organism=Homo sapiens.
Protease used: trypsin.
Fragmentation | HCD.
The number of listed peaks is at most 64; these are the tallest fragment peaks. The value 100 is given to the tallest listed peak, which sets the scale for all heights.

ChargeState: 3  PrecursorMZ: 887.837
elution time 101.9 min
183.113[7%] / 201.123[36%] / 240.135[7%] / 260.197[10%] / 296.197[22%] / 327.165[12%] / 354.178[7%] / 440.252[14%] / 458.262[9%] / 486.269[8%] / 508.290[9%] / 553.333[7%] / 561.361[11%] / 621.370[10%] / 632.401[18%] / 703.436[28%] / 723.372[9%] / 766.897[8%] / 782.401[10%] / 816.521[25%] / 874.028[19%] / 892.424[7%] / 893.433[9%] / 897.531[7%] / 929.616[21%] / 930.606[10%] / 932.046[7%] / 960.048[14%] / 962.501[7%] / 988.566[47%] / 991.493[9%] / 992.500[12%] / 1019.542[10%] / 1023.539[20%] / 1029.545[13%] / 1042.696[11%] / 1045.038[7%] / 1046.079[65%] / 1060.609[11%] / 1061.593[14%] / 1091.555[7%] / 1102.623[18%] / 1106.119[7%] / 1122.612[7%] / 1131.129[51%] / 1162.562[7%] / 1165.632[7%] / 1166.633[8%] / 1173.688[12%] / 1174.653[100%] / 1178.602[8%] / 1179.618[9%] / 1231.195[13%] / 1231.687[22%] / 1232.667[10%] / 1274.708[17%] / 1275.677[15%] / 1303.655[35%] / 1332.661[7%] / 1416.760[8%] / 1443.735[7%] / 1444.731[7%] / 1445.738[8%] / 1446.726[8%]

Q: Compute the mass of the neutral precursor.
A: That works out to 2660.489 Da: (m/z − 1.00728) × 3.

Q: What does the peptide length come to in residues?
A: It has 26 residues.

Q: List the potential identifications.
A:
1) LSLSGLDGGDSINRSFLLLAASTLLK (99%)

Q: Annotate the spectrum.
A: 260.197: y2 | 561.361: y5 | 632.401: y6 | 703.436: y7 | 816.521: y8 | 929.616: y9 | 1042.696: y10 | 874.028: y16++ | 960.048: y18++ | 988.566: y19++ | 1046.079: y20++ | 1102.623: y21++ | 1131.129: y22++ | 1174.653: y23++ | 1231.195: y24++ | 1274.708: y25++ | 201.123: b2 | 458.262: b5 | 1122.612: y22-NH3++ | 1165.632: y23-H2O++ | 183.113: b2-H2O | 296.197: b3-H2O | 440.252: b5-H2O | 553.333: b6-H2O | 782.401: b9-H2O | 1231.687: y24++ isotope

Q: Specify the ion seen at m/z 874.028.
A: Peak at m/z 874.028, assigned y16++: the last 16 residues (SINRSFLLLAASTLLK), charge 2+.

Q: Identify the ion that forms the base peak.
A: The annotation at m/z 1174.653 is y23++, which stands for the last 23 residues (SGLDGGDSINRSFLLLAASTLLK), charge 2+.

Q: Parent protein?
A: Ubiquitin carboxyl-terminal hydrolase 34 (USP34, Q70CQ2), residues 1680 to 1705.

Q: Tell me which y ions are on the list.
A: y2, y5, y6, y7, y8, y9, y10, y16, y18, y19, y20, y21, y22, y23, y24 and y25.